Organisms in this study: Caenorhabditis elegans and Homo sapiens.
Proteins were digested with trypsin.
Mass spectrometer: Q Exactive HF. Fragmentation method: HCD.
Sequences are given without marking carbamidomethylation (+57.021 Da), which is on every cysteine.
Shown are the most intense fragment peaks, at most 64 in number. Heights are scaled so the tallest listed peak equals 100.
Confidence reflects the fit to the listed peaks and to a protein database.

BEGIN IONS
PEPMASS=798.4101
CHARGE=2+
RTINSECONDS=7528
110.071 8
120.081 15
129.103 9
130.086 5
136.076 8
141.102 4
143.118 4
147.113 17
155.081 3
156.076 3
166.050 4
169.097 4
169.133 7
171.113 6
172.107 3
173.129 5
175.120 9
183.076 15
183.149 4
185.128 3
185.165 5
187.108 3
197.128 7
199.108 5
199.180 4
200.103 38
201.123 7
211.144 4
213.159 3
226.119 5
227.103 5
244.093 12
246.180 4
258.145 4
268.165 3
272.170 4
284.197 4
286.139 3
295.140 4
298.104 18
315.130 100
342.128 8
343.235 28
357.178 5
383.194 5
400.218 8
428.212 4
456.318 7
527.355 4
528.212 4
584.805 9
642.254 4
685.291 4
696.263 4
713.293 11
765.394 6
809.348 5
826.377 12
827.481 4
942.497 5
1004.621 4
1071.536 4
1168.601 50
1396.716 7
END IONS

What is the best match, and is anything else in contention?
AQDLPEDWNALPVK
ID confidence: very strong

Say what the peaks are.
[(129.103, "y1-H2O"), (130.086, "y1-NH3"), (147.113, "y1"), (169.133, "internal-PV-CO"), (172.107, "a2"), (183.076, "b2-NH3"), (183.149, "internal-LP-CO"), (185.128, "internal-AL"), (197.128, "internal-PV"), (199.108, "internal-PE-CO"), (200.103, "b2"), (211.144, "internal-LP"), (227.103, "internal-PE"), (244.093, "internal-QD"), (246.180, "y2"), (298.104, "b3-NH3"), (315.130, "b3"), (342.128, "internal-PED"), (343.235, "y3"), (357.178, "internal-QDL"), (400.218, "a4"), (428.212, "b4"), (456.318, "y4"), (527.355, "y5"), (528.212, "internal-PEDW"), (584.805, "y10^2"), (642.254, "internal-PEDWN"), (713.293, "internal-PEDWNA"), (827.481, "y7"), (942.497, "y8"), (1168.601, "y10"), (1396.716, "y12")]

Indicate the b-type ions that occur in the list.
b2, b3 and b4.

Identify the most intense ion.
At m/z 315.130 the ion is b3, which denotes the first 3 residues (AQD), charge 1+.

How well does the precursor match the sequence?
Calculated m/z: 798.4068; error: +4.1 ppm.